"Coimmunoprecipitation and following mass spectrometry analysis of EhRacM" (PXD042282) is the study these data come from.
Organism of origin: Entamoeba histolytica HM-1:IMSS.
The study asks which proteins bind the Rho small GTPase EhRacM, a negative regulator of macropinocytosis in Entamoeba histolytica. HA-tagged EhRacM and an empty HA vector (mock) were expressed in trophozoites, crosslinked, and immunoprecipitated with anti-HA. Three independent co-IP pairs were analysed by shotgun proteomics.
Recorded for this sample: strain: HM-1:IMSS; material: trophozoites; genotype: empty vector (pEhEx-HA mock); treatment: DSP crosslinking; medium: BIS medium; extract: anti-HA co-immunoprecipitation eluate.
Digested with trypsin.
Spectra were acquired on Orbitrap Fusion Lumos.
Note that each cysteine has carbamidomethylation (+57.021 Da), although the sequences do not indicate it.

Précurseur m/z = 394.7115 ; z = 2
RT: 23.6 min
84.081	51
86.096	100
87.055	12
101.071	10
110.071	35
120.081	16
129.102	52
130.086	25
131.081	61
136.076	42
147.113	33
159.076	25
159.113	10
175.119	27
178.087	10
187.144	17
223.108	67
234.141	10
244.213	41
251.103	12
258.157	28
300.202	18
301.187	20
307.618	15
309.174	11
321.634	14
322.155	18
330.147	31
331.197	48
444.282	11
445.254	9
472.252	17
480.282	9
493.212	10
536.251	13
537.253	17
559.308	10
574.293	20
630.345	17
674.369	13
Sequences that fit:
- SAADIPSK, probability 0.99
Modified residues: none | Chemical formula: C33H57N9O13 | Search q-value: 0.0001 | Order not fixed by the main ion series: S1-A2, P6-S7
Peak labels: 84.081 (Imm-K-17), 86.096 (Imm-L/I), 129.102 (y1-18), 130.086 (y1-17), 131.081 (a2), 147.113 (y1), 159.076 (b2), 331.197 (y3), 444.282 (y4), 559.308 (y5), 630.345 (y6)